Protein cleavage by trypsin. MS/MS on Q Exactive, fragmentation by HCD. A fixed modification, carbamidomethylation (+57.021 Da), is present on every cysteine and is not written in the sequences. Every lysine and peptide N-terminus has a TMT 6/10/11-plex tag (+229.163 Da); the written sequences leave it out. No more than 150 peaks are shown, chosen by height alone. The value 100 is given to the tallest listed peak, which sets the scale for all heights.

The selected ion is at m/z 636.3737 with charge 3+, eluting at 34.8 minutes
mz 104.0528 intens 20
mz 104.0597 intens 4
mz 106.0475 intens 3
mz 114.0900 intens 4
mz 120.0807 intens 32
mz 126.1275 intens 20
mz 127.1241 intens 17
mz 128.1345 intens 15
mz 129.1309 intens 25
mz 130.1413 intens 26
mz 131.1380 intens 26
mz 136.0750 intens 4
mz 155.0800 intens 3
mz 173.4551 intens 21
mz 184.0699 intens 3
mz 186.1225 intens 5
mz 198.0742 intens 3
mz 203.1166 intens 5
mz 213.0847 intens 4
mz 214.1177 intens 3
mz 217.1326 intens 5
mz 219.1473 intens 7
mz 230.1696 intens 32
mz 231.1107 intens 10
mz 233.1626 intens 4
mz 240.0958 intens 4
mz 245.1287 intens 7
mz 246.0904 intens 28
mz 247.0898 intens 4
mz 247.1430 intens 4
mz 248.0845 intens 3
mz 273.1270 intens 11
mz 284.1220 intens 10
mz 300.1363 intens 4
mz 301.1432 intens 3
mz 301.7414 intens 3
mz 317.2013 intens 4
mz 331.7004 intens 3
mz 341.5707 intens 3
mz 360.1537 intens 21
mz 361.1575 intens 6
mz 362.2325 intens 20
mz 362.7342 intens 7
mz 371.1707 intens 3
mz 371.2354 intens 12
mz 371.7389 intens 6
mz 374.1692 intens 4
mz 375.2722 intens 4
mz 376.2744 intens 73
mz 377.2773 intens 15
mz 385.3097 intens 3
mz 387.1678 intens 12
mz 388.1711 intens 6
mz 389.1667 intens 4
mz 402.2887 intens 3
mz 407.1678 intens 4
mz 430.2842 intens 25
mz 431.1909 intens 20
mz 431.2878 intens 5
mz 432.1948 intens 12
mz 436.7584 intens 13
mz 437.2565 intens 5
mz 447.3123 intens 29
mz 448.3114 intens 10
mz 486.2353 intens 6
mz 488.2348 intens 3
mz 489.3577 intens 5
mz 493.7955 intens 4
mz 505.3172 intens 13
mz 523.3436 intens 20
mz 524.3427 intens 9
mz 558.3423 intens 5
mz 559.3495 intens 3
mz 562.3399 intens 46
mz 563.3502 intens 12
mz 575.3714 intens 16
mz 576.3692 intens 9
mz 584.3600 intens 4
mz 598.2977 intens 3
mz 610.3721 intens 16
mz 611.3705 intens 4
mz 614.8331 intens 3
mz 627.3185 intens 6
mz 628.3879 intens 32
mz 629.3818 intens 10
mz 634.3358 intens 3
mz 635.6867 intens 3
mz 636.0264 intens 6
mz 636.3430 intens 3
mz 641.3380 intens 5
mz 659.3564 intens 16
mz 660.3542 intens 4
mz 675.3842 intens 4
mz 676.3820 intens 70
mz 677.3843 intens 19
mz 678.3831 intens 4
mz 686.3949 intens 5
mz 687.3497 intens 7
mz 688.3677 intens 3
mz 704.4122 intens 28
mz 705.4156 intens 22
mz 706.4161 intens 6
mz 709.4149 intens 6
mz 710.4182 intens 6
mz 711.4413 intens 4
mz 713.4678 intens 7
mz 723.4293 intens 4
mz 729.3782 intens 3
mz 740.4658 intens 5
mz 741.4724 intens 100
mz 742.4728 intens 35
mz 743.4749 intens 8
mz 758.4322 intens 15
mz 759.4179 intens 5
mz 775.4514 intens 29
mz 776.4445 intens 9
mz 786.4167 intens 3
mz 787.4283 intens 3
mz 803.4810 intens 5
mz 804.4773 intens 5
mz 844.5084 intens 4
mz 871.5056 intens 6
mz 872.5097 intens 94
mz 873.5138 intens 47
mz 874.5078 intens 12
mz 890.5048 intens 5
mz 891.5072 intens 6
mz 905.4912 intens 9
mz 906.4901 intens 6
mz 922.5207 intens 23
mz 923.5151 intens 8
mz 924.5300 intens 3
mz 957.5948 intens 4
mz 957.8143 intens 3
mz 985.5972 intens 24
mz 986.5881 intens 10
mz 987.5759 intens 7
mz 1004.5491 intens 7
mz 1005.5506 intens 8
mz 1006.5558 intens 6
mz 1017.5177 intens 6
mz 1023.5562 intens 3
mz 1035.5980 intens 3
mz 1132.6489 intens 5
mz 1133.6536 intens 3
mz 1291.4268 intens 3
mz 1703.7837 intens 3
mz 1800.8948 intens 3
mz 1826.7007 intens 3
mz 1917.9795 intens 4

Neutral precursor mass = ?
M = (m/z − 1.00728) × 3 = 1906.099 Da.

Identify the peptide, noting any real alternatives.
- SIPTIMIFVNGEK (prob. 0.99)

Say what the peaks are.
741.4724 = b5, 872.5097 = b6, 376.2744 = y1, 676.3820 = y4, 873.5138 = b6 isotope, 562.3399 = y3, 742.4728 = b5 isotope, 230.1696 = cleaved tag, 628.3879 = b4, 120.0807 = F immonium, 775.4514 = y5, 130.1413 = reporter, 131.1380 = reporter, 129.1309 = reporter, 430.2842 = b2, 985.5972 = b7, 922.5207 = y6, 104.0528 = M immonium, 126.1275 = reporter, 677.3843 = y4 isotope, 127.1241 = reporter, 610.3721 = b4-H2O, 659.3564 = y4-NH3, 128.1345 = reporter, 758.4322 = y5-NH3, 377.2773 = y1 isotope, 505.3172 = y2, 905.4912 = y6-NH3, 743.4749 = b5 2nd isotope, 219.1473 = internal FV-CO, 906.4901 = y6-NH3 isotope, 186.1225 = internal VN-CO, 1132.6489 = b8, 431.2878 = b2 isotope, 660.3542 = y4-NH3 isotope, 957.5948 = a7, 678.3831 = y4 2nd isotope, 611.3705 = b4-H2O isotope, 317.2013 = b1, 247.1430 = internal FV, 1133.6536 = b8 isotope, 214.1177 = internal VN, 1035.5980 = y7, 402.2887 = a2

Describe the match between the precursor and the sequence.
We calculate m/z 636.3741, so the error is -0.6 ppm.

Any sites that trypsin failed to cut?
No missed cleavages.

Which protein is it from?
Thioredoxin M1, chloroplastic (At1g03680, O48737), residues 146 to 158; number of other genes with the same peptide: 1.

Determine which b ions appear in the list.
b1, b2, b4, b5, b6, b7 and b8.